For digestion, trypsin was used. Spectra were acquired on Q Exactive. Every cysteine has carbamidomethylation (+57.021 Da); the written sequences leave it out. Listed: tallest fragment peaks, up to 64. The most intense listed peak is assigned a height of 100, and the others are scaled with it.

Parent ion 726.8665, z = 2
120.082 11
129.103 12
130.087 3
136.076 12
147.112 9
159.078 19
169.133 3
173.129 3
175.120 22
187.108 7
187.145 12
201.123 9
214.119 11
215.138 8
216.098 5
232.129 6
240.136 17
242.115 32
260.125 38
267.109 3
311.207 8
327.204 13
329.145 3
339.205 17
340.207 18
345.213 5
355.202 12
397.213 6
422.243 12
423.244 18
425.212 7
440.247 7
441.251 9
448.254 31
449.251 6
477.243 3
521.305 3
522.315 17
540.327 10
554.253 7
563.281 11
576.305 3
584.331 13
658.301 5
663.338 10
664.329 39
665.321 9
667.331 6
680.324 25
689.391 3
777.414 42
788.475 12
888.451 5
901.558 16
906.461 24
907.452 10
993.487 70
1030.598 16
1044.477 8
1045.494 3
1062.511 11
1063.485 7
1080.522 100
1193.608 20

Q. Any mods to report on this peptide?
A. No.

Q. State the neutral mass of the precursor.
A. The calculation (m/z − 1.00728) × 2 returns 1451.718 Da.

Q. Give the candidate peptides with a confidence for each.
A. TGTLSSEITDSSVR (99%)

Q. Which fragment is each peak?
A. b2 = 159.08; internal-LS-CO = 173.13; y1 = 175.12; internal-SV = 187.11; internal-TL-CO = 187.15; internal-LS = 201.12; internal-TL = 215.14; a3 = 232.13; b3-H2O = 242.12; b3 = 260.13; b4-H2O = 355.20; y4 = 448.25; y5 = 563.28; b7-H2O = 658.30; y6 = 664.33; y13-H2O++ = 667.33; y7 = 777.41; y8-H2O = 888.45; y8 = 906.46; y9 = 993.49; y10-H2O = 1062.51; y10 = 1080.52; y11 = 1193.61

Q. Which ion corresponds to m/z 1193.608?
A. For m/z 1193.608, the assignment is y11: the last 11 residues (LSSEITDSSVR), charge 1+.

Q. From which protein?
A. Indole-3-acetic acid-amido synthetase GH3.6 (GH3.6, Q9LSQ4), residues 256 to 269 (shared; other genes: 1).